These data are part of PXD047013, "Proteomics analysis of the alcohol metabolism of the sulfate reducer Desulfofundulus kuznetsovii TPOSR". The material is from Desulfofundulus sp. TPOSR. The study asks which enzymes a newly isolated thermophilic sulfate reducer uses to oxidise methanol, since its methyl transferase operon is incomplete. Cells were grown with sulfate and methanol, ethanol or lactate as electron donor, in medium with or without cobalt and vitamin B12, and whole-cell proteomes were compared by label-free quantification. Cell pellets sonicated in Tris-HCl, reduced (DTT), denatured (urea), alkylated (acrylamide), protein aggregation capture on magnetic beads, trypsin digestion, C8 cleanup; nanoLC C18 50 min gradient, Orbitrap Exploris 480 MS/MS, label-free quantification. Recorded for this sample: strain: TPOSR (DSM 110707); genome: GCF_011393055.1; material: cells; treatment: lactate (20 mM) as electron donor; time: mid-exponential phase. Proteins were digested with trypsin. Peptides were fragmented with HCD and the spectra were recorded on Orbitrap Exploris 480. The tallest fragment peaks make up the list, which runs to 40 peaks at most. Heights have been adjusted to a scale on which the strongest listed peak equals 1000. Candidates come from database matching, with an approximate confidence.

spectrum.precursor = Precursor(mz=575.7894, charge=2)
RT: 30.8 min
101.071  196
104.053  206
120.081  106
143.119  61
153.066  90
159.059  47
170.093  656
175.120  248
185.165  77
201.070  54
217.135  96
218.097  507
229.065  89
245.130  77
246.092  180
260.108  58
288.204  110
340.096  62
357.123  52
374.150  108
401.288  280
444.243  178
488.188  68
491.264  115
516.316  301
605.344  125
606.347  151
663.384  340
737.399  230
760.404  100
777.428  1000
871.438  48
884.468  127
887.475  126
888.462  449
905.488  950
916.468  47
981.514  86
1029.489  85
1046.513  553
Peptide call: NMQNFDLLR
Probability: 0.99
Not ruled out: nothing close
Modified residues: none | Chemical formula: C49H79N15O15S | Mass error: +3.6 ppm | Intensity explained: 66% | Bonds covered: 7 of 8 | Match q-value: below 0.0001 | Stretches of unproven order: N1-M2
Peak assignments: y1 = 175.120, y2 = 288.204, y3 = 401.288, y4 = 516.316, y5 = 663.384, y6 = 777.428, y7 = 905.488, b2 = 246.092, b3 = 374.150, y6-17 = 760.404, y7-18 = 887.475, y7-17 = 888.462, y7-18^2+ = 444.243, b2-17 = 229.065, b3-17 = 357.123, a2 = 218.097, MQ internal = 260.108, imm. Q = 101.071, imm. M = 104.053, imm. F = 120.081